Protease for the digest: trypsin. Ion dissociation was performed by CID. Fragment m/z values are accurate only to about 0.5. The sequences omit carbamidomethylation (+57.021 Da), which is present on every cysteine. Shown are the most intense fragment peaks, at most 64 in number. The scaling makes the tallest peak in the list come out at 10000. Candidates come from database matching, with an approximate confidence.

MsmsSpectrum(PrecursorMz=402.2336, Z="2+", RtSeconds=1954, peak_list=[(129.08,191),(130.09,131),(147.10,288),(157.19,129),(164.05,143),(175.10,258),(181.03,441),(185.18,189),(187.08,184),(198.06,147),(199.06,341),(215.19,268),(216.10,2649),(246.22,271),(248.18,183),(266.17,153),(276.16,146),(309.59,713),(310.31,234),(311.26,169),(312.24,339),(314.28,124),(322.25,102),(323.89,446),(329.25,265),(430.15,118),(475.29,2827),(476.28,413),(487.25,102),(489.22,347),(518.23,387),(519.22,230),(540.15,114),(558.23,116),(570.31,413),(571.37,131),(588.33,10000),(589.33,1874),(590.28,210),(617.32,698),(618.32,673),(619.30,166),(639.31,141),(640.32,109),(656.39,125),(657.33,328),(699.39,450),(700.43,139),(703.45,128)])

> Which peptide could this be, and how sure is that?
SQLTQVK
Estimated confidence: 98%

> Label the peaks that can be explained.
y1 (147.10), b2-17 (199.06), b2 (216.10), y2 (246.22), b3-17 (312.24), b3 (329.25), y4 (475.29), y4 M+1 (476.28), y5-18 (570.31), y5 (588.33), y5 M+1 (589.33), b6 (657.33), y6-17 (699.39), y6-17 M+1 (700.43)

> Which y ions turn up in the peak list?
y1, y2, y4 and y5.

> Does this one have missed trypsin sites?
None.